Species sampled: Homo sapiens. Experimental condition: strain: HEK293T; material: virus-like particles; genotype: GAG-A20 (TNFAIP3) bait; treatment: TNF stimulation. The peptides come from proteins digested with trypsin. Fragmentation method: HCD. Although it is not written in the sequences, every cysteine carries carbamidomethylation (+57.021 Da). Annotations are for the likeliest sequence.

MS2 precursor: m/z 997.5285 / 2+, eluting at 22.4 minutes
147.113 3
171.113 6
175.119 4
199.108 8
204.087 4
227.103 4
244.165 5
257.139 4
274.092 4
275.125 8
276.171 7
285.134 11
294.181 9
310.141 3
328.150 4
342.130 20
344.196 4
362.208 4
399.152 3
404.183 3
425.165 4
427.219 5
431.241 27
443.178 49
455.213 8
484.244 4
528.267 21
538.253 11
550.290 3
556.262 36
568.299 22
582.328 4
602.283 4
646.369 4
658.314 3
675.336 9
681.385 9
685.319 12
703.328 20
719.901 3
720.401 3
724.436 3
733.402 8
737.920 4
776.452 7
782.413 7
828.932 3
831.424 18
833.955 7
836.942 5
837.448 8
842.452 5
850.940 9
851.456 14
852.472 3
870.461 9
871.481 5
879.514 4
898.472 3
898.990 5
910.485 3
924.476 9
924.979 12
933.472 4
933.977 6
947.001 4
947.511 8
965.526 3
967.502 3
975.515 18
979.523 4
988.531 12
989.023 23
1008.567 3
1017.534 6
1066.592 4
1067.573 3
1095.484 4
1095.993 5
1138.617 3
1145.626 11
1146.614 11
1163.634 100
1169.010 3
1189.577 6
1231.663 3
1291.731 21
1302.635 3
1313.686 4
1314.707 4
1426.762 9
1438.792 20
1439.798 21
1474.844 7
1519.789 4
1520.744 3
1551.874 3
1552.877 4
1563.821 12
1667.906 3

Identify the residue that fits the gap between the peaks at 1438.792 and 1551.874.
For a gap of 113.082, the match is leucine or isoleucine (L/I), with residue mass 113.084.

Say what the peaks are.
  147.113 y1
  294.181 y2
  431.241 y3
  568.299 y4
  681.385 y5
  965.526 y8
  1066.592 y9
  1163.634 y10
  582.328 y10++
  1291.731 y11
  646.369 y11++
  1438.792 y12
  719.901 y12++
  1551.874 y13
  776.452 y13++
  833.955 y14++
  898.472 y15++
  947.001 y16++
  199.108 b2
  328.150 b3
  443.178 b4
  556.262 b5
  703.328 b6
  831.424 b7
  1313.686 b12
  1426.762 b13
  1563.821 b14
  782.413 b14++
  850.940 b15++
  924.476 b16++
  276.171 y2-H2O
  550.290 y4-H2O
  1145.626 y10-H2O
  1146.614 y10-NH3
  310.141 b3-H2O
  425.165 b4-H2O
  538.253 b5-H2O
  685.319 b6-H2O
  171.113 a2
  528.267 a5
  675.336 a6
  988.531 precursor-H2O++
  989.023 precursor-NH3++
  227.103 PE internal
  257.139 HF-CO internal
  275.125 HH internal
  285.134 HF internal
  342.130 PED internal
  455.213 PEDI internal
  602.283 PEDIF internal
  720.401 y12++ isotope
  924.979 b16++ isotope
  947.511 y16++ isotope
  1439.798 y12 isotope
  1552.877 y13 isotope

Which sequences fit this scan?
1. TPEDIFKPTNGIIHHFK (confidence 0.99)